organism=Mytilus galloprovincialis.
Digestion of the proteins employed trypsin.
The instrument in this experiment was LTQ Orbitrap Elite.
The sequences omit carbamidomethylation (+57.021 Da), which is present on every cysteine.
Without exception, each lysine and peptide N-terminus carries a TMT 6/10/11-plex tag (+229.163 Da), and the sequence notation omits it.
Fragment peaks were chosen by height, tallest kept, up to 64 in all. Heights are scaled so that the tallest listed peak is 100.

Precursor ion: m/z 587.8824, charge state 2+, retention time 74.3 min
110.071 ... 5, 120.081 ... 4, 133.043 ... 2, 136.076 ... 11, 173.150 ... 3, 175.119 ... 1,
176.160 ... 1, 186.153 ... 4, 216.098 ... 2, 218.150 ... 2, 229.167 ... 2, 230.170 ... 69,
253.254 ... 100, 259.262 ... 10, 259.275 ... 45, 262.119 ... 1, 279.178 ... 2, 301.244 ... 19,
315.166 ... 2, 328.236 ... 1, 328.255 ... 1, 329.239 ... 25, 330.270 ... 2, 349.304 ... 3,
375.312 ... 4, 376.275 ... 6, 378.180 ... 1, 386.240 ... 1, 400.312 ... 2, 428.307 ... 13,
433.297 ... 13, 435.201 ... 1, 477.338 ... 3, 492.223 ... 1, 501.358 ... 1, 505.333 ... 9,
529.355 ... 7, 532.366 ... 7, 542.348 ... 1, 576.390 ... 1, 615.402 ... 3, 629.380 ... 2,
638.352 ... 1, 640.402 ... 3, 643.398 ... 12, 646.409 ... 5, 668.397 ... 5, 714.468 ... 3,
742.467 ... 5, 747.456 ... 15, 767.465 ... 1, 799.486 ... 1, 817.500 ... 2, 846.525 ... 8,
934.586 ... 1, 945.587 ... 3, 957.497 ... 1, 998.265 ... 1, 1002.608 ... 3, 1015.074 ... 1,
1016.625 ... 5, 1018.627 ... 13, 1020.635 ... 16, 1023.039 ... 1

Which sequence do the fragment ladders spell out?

For the precursor at m/z 587.8824 in charge state 2+, the neutral mass is 1173.750 Da.

y series (read from the C-terminus; start 19.018, water plus a proton):
y1 376.275: +357.257 = K(+229.16)
y2 433.297: +57.022 = G
y3 532.366: +99.069 = V
y4 646.409: +114.043 = N
y5 747.456: +101.047 = T
y6 846.525: +99.069 = V
What remains between the final y ion and the whole peptide (MH+)? 328.23 = V with the terminal +229.16

Take a proton (1.007) as the start and read the b series from the N-terminus:
b1 329.239: +328.232 = V with the terminal +229.16
b2 428.307: +99.068 = V
b3 529.355: +101.048 = T
b4 643.398: +114.043 = N
b5 742.467: +99.069 = V
b6 799.486: +57.019 = G
MH+ - H2O - last b ion: 357.26 = K(+229.16)

The peptide matched here is VVTNVGK; its mass is calculated as 1173.749 Da.

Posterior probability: 99%
Identified fragments: 230.17 is whole tag; 301.24 is a1; 315.17 is internal VTN; 329.24 is b1; 376.28 is y1; 400.31 is a2; 428.31 is b2; 433.30 is y2; 501.36 is a3; 529.36 is b3; 532.37 is y3; 615.40 is a4; 629.38 is y4-17; 643.40 is b4; 646.41 is y4; 714.47 is a5; 742.47 is b5; 747.46 is y5; 799.49 is b6; 846.53 is y6